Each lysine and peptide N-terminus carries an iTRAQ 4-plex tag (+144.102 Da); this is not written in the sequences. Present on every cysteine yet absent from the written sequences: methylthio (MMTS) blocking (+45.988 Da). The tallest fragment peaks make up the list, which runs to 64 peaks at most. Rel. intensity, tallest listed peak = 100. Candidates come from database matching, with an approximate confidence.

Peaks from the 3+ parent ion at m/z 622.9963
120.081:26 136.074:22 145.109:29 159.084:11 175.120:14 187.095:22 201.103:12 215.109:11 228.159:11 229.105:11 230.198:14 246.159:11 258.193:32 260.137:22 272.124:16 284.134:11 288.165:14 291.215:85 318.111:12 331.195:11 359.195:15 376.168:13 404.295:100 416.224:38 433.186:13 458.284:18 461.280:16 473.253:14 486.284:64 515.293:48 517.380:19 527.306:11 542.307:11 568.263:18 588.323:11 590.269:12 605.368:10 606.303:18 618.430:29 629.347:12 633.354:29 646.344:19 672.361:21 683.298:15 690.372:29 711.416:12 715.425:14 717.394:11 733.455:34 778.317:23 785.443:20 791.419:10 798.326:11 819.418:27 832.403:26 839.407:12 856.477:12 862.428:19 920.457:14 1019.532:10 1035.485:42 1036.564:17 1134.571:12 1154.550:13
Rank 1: LPMFGETDVDTILK
Est. probability: 0.99
PTMs: only the fixed ones
Elemental formula: C79[13C]6H139N17[15N]2O25S
Theoretical neutral mass: 1866.0052 Da
Intensity explained: 49%
Cleavages seen: 12 of 13
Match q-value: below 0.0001
Protein: Ribulose bisphosphate carboxylase small subunit 2 (cbbS2, Q07088)
Position in protein: 67-80
Order not shown by the fragments: P2-M3
Interpreted peaks: y2 (404.295) | y1 (291.215) | b3 (486.284) | b8 (1035.485) | y5 (733.455) | b1 (258.193) | b5 (690.372) | cleaved tag (145.109) | b4 (633.354) | y4 (618.430) | b6 (819.418) | immonium F (120.081) | b5-H2O (672.361) | y3 (517.380) | a3 (458.284) | b7 (920.457) | a1 (230.198) | int(PMF) (376.168) | int(PMFG) (433.186) | b9 (1134.571) | a6 (791.419)

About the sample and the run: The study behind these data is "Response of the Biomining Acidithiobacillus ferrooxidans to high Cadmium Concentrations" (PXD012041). Organism: Acidithiobacillus ferrooxidans ATCC 53993. Conditions of this sample: strain: ATCC 53993; material: cells; itraq mix: control (114), adapted to 100 mM CdSO4 (115), 60 min shock in 75 mM CdSO4 (116). Protein cleavage by trypsin. Note that the instrument was TripleTOF 5600.